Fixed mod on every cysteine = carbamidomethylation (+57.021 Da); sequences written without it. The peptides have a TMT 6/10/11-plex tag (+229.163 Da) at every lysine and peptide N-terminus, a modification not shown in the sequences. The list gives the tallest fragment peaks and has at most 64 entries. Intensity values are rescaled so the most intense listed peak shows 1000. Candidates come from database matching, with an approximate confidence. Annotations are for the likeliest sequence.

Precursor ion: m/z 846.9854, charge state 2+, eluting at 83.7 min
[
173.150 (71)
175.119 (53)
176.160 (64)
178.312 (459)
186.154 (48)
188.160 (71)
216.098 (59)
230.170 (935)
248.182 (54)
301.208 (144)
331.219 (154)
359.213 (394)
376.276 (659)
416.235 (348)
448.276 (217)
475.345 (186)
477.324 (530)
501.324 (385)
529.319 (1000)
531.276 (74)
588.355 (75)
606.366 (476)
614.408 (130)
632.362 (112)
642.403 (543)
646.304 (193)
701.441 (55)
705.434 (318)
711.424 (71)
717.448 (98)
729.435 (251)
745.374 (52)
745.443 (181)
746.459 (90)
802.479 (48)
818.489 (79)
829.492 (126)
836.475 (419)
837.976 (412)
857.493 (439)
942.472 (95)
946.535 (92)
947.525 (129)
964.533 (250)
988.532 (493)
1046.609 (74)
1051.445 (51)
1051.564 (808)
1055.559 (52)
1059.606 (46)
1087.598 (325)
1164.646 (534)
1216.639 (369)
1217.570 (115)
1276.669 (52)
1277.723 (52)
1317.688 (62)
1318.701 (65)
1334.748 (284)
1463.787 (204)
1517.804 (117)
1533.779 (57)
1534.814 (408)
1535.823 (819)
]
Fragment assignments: y1 at 376.276, y2 at 477.324, y3 at 606.366, y4 at 705.434, y5 at 836.475, y6 at 964.533, y7 at 1051.564, y8 at 1164.646, y9 at 1277.723, y10 at 1334.748, b1 at 359.213, b2 at 416.235, b3 at 529.319, b4 at 642.403, b5 at 729.435, b6 at 857.493, b7 at 988.532, b8 at 1087.598, b9 at 1216.639, b10 at 1317.688, y3-H2O at 588.355, b5-H2O at 711.424, a1 at 331.219, a3 at 501.324, a4 at 614.408, a5 at 701.441, a8 at 1059.606, precursor-H2O(2+) at 837.976, internal SQ at 216.098, whole tag at 230.170, b10 isotope at 1318.701
Ranked matches:
  EGIISQMVETK	99%
Modified residues: only the fixed ones
Chemical formula: C68[13C]8H131N15[15N]2O23S
Error: +1.7 ppm
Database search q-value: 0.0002
Neutral mass: 1691.956 Da
Order not shown by the fragments: none

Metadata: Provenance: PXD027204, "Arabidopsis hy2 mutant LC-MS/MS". Species sampled: Arabidopsis thaliana. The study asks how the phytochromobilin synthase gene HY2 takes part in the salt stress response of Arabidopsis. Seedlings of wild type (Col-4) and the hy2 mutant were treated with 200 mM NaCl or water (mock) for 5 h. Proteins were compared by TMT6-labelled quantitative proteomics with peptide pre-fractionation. Digestion enzyme: trypsin. Mass spectrometer Orbitrap Fusion Lumos, fragmentation HCD.